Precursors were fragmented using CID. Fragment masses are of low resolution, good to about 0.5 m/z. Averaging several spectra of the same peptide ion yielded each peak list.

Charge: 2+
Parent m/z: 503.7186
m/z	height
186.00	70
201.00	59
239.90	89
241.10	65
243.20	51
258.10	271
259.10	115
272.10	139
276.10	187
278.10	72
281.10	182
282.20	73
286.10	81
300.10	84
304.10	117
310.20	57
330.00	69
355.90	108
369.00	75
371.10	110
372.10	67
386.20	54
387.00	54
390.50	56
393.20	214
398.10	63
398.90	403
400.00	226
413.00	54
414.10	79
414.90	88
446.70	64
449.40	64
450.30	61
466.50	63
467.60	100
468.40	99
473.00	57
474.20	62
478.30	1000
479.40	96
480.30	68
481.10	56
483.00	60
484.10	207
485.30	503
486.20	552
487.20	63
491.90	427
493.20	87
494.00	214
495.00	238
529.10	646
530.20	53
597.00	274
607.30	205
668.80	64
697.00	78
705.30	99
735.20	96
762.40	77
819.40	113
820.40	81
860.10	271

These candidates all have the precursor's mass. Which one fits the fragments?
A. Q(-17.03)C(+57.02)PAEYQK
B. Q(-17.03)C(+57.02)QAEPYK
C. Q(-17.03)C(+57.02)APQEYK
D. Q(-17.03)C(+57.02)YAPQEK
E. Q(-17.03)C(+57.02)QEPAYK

Answer: E
Matched b and y ions per candidate: 4 for A, 8 for B, 5 for C, 4 for D and 11 for E.

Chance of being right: 95%
Annotation:
mz,ion
239.90,y4^2
272.10,b2
304.10,y5^2
310.20,y2
478.30,y4
479.40,y4 isotope
495.00,prec-H2O^2
529.10,b4
530.20,b4 isotope
607.30,y5
735.20,y6
860.10,b7